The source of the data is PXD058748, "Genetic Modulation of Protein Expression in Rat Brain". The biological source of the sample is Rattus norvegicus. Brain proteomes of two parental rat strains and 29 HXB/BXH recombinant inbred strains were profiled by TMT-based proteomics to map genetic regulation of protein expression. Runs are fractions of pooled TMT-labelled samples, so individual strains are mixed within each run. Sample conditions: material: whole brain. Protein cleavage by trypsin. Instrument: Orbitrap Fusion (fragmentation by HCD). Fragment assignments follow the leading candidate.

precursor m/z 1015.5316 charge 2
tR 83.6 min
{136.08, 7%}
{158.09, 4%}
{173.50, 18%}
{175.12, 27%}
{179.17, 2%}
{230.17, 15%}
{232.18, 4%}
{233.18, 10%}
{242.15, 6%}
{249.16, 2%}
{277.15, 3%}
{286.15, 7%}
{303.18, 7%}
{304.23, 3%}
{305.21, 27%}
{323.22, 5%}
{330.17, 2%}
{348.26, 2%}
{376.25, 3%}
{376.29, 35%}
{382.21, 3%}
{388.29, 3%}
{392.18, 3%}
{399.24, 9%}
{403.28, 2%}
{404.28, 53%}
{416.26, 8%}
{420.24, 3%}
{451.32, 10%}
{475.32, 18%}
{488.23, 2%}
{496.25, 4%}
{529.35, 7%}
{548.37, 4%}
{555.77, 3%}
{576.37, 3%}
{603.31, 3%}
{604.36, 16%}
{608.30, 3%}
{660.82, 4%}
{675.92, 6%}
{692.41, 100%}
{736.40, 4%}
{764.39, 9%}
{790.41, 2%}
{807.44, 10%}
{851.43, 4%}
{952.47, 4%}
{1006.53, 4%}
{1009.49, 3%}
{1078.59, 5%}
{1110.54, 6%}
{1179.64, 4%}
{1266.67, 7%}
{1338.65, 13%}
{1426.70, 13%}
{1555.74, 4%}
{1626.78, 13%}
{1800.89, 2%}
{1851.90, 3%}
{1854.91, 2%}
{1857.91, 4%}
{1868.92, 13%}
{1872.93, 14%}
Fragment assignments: imm Y (136.08), y1-NH3 (158.09), y1 (175.12), int. LQ (242.15), int. YI-CO (249.16), int. YI (277.15), y2-NH3 (286.15), y2 (303.18), tag ion (305.21), int. TLD (330.17), a1 (376.29), int. LDY (392.18), y3-NH3 (399.24), b1 (404.28), y3 (416.26), b2 (475.32), y4 (529.35), a3 (576.37), b3 (604.36), y5 (692.41), a4 (736.40), b4 (764.39), y6-NH3 (790.41), y6 (807.44), b5 (851.43), b6 (952.47), prec-H2O²⁺ (1006.53), b7 (1009.49), y9 (1078.59), b8 (1110.54), y10 (1179.64), y11 (1266.67), b10 (1338.65), y12 (1426.70), y13 (1555.74), y14 (1626.78)
Ranking:
#1 (+304.21)-VAEC(+57.02)STGTLDYILQR (99%)
Modified residues: a TMTpro tag on the N-terminus and carbamidomethylation on C4 | Formula: C81[13C]7H145N21[15N]2O29S | Precursor mass error: +0.6 ppm | Protein match: Alpha-ketoglutarate-dependent dioxygenase FTO (Fto, Q2A121) | Residues: 320-334 | Taxon: Rattus norvegicus | Neutral mass: 2029.049 Da | Residues whose order the peaks leave open: none